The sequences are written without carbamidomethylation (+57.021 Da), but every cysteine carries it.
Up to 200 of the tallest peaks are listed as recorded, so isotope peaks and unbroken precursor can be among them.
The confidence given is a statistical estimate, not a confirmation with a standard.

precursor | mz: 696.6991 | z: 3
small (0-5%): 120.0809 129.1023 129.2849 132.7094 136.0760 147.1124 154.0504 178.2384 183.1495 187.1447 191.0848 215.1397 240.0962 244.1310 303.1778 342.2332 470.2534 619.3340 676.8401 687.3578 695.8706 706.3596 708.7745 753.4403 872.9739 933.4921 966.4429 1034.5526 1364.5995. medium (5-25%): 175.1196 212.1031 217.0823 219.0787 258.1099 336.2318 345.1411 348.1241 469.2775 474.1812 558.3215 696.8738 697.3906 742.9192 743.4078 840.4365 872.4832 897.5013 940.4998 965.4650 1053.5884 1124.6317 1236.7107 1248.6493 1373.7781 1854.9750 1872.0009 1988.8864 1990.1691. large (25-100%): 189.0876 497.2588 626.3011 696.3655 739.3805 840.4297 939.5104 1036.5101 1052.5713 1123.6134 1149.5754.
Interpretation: SEQEIQHIALVTLEGHQR (near certain, 99%)
PTMs: none
Theoretical neutral mass: 2087.0760 Da
Explained intensity: 63%
Backbone bonds with an ion: 14 of 17
Stretches of unproven order: S1-E2, I5-Q6, G15-H16
Annotated peaks: 175.1196 (y1); 187.1447 (internal TL-CO); 189.0876 (a2); 215.1397 (internal TL); 217.0823 (b2); 240.0962 (internal EQ-H2O); 258.1099 (internal EQ); 303.1778 (y2); 345.1411 (b3); 470.2534 (y8++); 474.1812 (b4); 497.2588 (y4); 626.3011 (y5); 739.3805 (y6); 840.4297 (y7); 872.4832 (y15++); 939.5104 (y8); 965.4650 (b8); 1036.5101 (b9); 1052.5713 (y9); 1123.6134 (y10); 1149.5754 (b10); 1236.7107 (y11); 1248.6493 (b11); 1373.7781 (y12); 1854.9750 (y16-NH3); 1872.0009 (y16)

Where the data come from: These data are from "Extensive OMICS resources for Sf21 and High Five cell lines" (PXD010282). Species in the dataset: Spodoptera frugiperda and Trichoplusia ni. Sample conditions: strain: High Five; material: cells; extract: tryptic peptides, high pH reversed-phase prefractionated; method: MaxQuant Andromeda peak list, HCD FTMS. The digesting enzyme was trypsin. Multiply charged fragments may be listed at their singly charged m/z, since the data were charge-deconvoluted.